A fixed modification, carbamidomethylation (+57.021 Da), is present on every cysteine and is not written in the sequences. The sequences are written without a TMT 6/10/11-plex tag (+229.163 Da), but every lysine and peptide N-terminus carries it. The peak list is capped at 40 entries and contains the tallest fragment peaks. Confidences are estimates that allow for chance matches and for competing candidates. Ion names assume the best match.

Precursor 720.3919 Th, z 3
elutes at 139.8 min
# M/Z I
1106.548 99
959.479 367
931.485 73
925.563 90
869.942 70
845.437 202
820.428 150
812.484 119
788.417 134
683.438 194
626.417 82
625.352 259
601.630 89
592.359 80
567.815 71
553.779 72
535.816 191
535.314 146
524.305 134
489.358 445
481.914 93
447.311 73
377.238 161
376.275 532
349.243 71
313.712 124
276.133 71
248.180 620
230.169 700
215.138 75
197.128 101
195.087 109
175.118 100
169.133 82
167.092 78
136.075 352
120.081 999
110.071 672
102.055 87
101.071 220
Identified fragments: y1 (376.275), y2 (489.358), y3 (626.417), y3^2+ (313.712), y4 (683.438), y5 (812.484), y6 (925.563), b1 (377.238), b2 (524.305), b3 (625.352), b4 (788.417), b5 (845.437), b6 (959.479), b7 (1106.548), a1 (349.243), a6 (931.485), internal-GH-CO (167.092), internal-GH (195.087), internal-FQ (276.133), imm Q (101.071), imm E (102.055), imm H (110.071), imm F (120.081), imm Y (136.075), intact tag (230.169)
Candidate: FFTYGNFQLEGHLK, probability 99%
Mods: only the fixed ones
Precursor error: -3.6 ppm
Intensity explained: 76%
Bonds covered: 13 of 13
From protein: Presequence protease, mitochondrial (Pitrm1, Q8K411)
Neutral mass: 2158.154 Da
Residues the ladder does not order: none

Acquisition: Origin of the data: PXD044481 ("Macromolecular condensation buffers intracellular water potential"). Taxonomy: Mus musculus. The sample: material: primary lung fibroblasts; tmt channels: control, hypoosmotic, hyperosmotic, low temperature, high temperature (duplicates) mixed in one run. The sample was digested using trypsin. The instrument was Q Exactive, and the fragmentation method was HCD.